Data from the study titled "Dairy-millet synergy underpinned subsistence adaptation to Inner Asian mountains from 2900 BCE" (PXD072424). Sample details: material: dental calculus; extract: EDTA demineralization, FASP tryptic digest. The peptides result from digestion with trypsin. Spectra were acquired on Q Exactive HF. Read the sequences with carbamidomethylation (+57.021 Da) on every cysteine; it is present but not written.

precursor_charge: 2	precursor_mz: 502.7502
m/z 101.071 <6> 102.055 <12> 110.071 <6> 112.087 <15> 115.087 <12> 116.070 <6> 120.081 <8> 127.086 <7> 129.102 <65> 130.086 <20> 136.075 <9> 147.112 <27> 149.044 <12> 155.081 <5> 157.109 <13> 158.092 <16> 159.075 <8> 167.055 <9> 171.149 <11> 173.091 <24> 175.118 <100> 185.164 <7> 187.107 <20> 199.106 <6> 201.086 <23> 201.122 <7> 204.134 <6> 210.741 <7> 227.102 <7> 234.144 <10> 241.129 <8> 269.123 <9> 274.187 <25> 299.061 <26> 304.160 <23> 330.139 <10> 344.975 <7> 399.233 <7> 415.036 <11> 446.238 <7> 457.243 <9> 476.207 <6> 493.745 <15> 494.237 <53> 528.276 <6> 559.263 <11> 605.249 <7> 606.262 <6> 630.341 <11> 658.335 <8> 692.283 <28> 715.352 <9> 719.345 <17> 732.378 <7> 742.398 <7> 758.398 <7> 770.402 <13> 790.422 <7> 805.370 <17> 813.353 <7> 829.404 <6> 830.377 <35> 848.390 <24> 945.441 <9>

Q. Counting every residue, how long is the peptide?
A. It contains 8 residues.

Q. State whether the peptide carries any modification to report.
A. Yes. The peptide carries the following: deamidation on Q2.

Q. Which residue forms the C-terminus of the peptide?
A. The residue is arginine (R).

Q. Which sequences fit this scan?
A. RQ[Deamidated]ICVGDR (99%)

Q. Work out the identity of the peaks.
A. 175.118 = y1, 446.238 = y4, 606.262 = y5, 719.345 = y6, 848.390 = y7, 399.233 = b3, 559.263 = b4, 658.335 = b5, 715.352 = b6, 830.377 = b7, 157.109 = y1-18, 158.092 = y1-17, 330.139 = y3-17, 269.123 = b2-17, 813.353 = b7-17, 630.341 = a5, 493.745 = precursor-18(2+), 494.237 = precursor-17(2+), 112.087 = imm R-17

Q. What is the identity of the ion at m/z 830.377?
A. You are looking at b7 at m/z 830.377, which corresponds to the first 7 residues (RQICVGD), charge 1+.

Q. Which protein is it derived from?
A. Cathepsin G (CTSG, P08311), residues 183 to 190.

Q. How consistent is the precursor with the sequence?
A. The mass error is -1.1 ppm, as the calculated m/z is 502.7507.